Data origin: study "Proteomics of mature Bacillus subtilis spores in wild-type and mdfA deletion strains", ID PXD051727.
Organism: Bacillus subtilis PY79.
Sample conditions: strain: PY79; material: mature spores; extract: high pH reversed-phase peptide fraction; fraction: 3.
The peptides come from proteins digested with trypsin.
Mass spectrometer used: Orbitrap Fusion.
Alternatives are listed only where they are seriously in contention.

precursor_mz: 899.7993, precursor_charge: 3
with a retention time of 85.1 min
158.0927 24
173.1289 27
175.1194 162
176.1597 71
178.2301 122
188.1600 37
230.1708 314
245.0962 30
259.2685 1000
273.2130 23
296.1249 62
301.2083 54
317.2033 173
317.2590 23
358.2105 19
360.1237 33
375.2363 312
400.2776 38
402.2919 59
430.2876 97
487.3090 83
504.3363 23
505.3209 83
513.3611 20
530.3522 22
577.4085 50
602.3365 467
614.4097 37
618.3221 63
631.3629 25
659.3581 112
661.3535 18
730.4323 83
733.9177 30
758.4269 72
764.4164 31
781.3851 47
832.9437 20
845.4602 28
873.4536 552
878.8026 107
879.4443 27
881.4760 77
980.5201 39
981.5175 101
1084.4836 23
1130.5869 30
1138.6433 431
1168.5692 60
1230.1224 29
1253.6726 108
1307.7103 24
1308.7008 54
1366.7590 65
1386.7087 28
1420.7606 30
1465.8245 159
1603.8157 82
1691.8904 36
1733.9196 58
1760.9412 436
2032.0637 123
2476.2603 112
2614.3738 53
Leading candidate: (tmt)-SLGN(deam)GVDPM(ox)DVIDK(tmt)YGADSLR
Conf.: confident, 99%
Modified residues: a TMT 6/10/11-plex tag on the N-terminus, deamidation on N4, oxidation on M9 and a TMT 6/10/11-plex tag on K14 | Formula: C110[13C]8H191N27[15N]2O40S | Calculated monoisotopic mass: 2696.3733 Da | Backbone bonds with an ion: 15 of 20 | Species: Bacillus subtilis | Stretches of unproven order: P8-D10, G16-D18, S19-L20
Assigned peaks: 175.12 is y1; 375.24 is y3; 618.32 is y6; 781.39 is y7; 1138.64 is y8; 1253.67 is y9; 1366.76 is y10; 1465.82 is y11; 317.20 is b1; 430.29 is b2; 487.31 is b3; 602.34 is b4; 659.36 is b5; 758.43 is b6; 873.45 is b7; 158.09 is y1-NH3; 358.21 is y3-NH3; 1760.94 is y14-CH4SO; 2032.06 is y17-CH4SO; 1168.57 is b10-CH4SO; 402.29 is a2; 631.36 is a5; 730.43 is a6; 845.46 is a7; 245.10 is internal PM(ox); 360.12 is internal DPM(ox); 230.17 is whole tag